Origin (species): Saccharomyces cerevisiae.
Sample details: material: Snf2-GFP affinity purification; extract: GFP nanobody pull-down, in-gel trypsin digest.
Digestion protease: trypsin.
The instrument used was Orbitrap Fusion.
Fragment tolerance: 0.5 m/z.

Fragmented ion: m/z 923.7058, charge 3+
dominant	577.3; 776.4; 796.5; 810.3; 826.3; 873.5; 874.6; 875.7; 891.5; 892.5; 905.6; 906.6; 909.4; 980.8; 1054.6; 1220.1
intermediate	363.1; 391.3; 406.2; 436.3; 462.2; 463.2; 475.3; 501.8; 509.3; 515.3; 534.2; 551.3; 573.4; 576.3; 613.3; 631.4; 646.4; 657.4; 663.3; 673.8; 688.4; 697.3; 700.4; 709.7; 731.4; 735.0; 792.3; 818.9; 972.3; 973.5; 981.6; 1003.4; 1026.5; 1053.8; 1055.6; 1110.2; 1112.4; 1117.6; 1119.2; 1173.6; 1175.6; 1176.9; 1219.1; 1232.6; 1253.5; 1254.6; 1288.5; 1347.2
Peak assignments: 810.3 [b8], 892.5 [b9-NH3], 909.4 [b9], 891.5 [b9-H2O], 980.8 [y17++], 792.3 [b8-H2O], 1053.8 [y18++], 1117.6 [y9], 573.4 [y4], 688.4 [y5], 1175.6 [y20++], 1219.1 [y21++], 1254.6 [y22++], 673.8 [y11++], 436.3 [y3], 731.4 [y12++], 663.3 [b7], 534.2 [b6], 1003.4 [y8], 1232.6 [y10]
Match: SSSASNEFVPNTSDNN[+0.9840]NNSNN[+0.9840]HNM[+15.9949]R
ID confidence: very weak
Runners-up: SSSASNEFVPNTSDNNN[+0.9840]NSNN[+0.9840]HNM[+15.9949]R - very weak; SSSASNEFVPNTSDNNNNSN[+0.9840]N[+0.9840]HNM[+15.9949]R - very weak; SSSASNEFVPNTSDN[+0.9840]NNNSNN[+0.9840]HNM[+15.9949]R - very weak